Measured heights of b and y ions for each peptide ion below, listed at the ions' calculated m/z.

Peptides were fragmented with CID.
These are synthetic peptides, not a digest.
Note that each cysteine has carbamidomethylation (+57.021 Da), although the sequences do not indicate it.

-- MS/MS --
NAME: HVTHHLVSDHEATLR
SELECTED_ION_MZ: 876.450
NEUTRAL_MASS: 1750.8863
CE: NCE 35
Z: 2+
#mass/charge	rel_int	label
338.182	20	b3
389.251	20	y3
460.288	110	y4
475.241	70	b4
589.330	50	y5
612.300	160	b5
639.333	180	y11²⁺
682.329	10	b12²⁺
707.863	120	y12²⁺
725.384	230	b6
726.389	1000	y6
758.387	750	y13²⁺
789.395	20	b14²⁺
807.921	180	y14²⁺
824.453	230	b7
841.416	110	y7
911.485	50	b8
928.448	430	y8
1026.512	550	b9
1027.517	660	y9
1140.601	450	y10
1163.570	30	b10
1277.660	490	y11
1292.613	90	b11
1363.650	30	b12
1414.719	150	y12
1515.766	170	y13
1577.782	20	b14

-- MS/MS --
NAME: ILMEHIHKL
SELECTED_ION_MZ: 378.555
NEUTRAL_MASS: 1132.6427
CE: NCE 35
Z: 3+
#mass/charge	rel_int	label
199.132	240	y3²⁺
227.175	140	b2
260.197	10	y2
312.662	10	b5²⁺
324.203	20	y5²⁺
369.204	10	b6²⁺
388.724	50	y6²⁺
397.256	20	y3
454.245	1000	y7²⁺
501.781	30	b8²⁺
510.340	30	y4
510.787	690	y8²⁺

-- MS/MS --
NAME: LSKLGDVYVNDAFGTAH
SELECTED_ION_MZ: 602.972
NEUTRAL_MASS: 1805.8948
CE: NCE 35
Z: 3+
#mass/charge	rel_int	label
201.123	30	b2
227.114	50	y2
266.629	50	y5²⁺
302.148	30	y6²⁺
328.162	70	y3
329.218	120	b3
357.213	50	b7²⁺
359.661	20	y7²⁺
385.183	570	y4
416.683	100	y8²⁺
438.745	160	b8²⁺
442.302	40	b4
466.217	230	y9²⁺
488.279	520	b9²⁺
499.324	60	b5
532.251	1000	y5
545.301	180	b10²⁺
547.749	200	y10²⁺
597.283	30	y11²⁺
614.351	80	b6
638.333	210	b12²⁺
654.796	50	y12²⁺
683.307	90	y13²⁺
711.867	210	b13²⁺
713.419	430	b7
718.315	410	y7
739.849	80	y14²⁺
740.378	170	b14²⁺
790.901	80	b15²⁺
803.897	140	y15²⁺
826.420	140	b16²⁺
832.358	920	y8
847.413	100	y16²⁺
876.483	480	b8
931.427	170	y9
975.551	160	b9
1089.594	20	b10
1094.490	20	y10
1204.621	10	b11
1275.658	20	b12

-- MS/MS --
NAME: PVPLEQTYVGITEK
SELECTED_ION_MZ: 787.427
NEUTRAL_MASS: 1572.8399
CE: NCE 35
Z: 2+
#mass/charge	rel_int	label
377.203	20	y3
547.309	30	y5
646.377	20	y6
689.367	1000	y12²⁺
738.901	10	y13²⁺
809.440	20	y7
910.488	20	y8
1027.546	10	b9
1038.547	30	y9
1167.589	30	y10
1197.651	20	b11
1377.726	100	y12

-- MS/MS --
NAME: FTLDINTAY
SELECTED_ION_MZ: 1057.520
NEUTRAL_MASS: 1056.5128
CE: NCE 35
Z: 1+
#mass/charge	rel_int	label
468.209	34	y4
477.234	112	b4
581.293	34	y5
590.318	202	b5
696.320	22	y6
704.361	157	b6
805.409	348	b7
809.404	67	y7
876.446	1000	b8

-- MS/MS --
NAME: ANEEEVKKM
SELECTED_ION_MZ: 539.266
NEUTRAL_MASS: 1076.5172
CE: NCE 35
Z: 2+
#mass/charge	rel_int	label
186.087	216	b2
253.162	81	y4²⁺
278.153	378	y2
315.130	135	b3
382.205	27	y6²⁺
406.248	378	y3
444.173	270	b4
446.726	1000	y7²⁺
464.740	297	b8²⁺
503.747	432	y8²⁺
505.317	351	y4
573.215	189	b5
634.359	270	y5
672.284	351	b6
763.402	432	y6
800.378	135	b7
892.444	378	y7
928.473	189	b8

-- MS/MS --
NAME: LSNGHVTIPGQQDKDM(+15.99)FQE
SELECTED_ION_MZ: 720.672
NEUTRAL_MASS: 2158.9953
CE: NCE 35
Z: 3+
#mass/charge	rel_int	label
276.119	60	y2
407.176	10	y6²⁺
411.727	70	b8²⁺
423.187	50	y3
460.253	20	b9²⁺
488.764	10	b10²⁺
509.247	20	b5
528.719	30	y8²⁺
552.793	80	b11²⁺
570.223	30	y4
592.748	30	y9²⁺
608.315	60	b6
616.823	80	b12²⁺
621.259	20	y10²⁺
669.785	390	y11²⁺
674.336	60	b13²⁺
685.250	50	y5
709.363	140	b7
738.384	40	b14²⁺
776.851	20	y13²⁺
795.897	60	b15²⁺
813.345	50	y6
822.447	750	b8
826.385	30	y14²⁺
869.415	600	b16²⁺
894.915	50	y15²⁺
919.500	10	b9
923.425	20	y16²⁺
928.372	100	y7
942.949	750	b17²⁺
976.521	40	b10
980.447	40	y17²⁺
1006.978	1000	b18²⁺
1056.430	60	y8
1104.580	40	b11

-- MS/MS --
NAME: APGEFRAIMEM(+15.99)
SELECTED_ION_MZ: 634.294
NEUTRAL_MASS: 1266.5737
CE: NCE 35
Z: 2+
#mass/charge	rel_int	label
295.096	160	y2
355.161	110	b4
421.730	10	b8²⁺
426.136	530	y3
487.250	60	b9²⁺
502.230	50	b5
521.738	30	y8²⁺
539.220	60	y4
550.249	50	y9²⁺
551.771	260	b10²⁺
598.776	1000	y10²⁺
610.258	70	y5
658.331	120	b6
729.368	100	b7
766.359	120	y6
842.452	1000	b8
913.427	320	y7
973.492	630	b9
1042.470	60	y8
1099.491	250	y9
1102.535	430	b10